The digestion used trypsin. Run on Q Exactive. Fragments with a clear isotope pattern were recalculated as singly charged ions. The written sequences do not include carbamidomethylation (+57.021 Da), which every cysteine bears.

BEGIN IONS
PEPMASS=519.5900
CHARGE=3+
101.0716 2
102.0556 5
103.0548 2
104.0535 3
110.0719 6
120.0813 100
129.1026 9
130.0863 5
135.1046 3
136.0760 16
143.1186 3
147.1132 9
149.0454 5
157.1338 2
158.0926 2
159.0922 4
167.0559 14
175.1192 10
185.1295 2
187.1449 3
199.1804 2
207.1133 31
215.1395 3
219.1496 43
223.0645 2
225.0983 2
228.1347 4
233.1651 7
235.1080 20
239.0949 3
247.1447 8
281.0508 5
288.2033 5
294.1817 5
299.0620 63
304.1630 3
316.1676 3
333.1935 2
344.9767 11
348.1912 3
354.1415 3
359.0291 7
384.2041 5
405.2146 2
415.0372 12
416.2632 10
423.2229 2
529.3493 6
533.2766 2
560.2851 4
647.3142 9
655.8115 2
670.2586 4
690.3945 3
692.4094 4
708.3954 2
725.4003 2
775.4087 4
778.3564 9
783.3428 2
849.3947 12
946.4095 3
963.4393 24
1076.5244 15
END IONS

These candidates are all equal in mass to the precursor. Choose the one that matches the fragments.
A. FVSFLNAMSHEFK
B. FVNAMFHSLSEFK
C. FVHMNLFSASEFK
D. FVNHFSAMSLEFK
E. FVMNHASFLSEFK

Select A (FVSFLNAMSHEFK). Matching the b and y ions to the spectrum gives 11 for A, 5 for B, 6 for C, 5 for D and 6 for E.

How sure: near certain, 99%
What each peak is: y1 147.11 | y2 294.18 | y3 423.22 | y4 560.29 | y5 647.31 | y6 778.36 | y7 849.39 | y8 963.44 | y9 1076.52 | y11^2+ 655.81 | b2 247.14 | y1-18 129.10 | y1-17 130.09 | y3-18 405.21 | y8-17 946.41 | b3-18 316.17 | a2 219.15 | SF-28 internal 207.11 | SH internal 225.10 | LN internal 228.13 | SF internal 235.11 | SFL internal 348.19 | SHE internal 354.14 | immonium E 102.06 | immonium M 104.05 | immonium H 110.07 | immonium F 120.08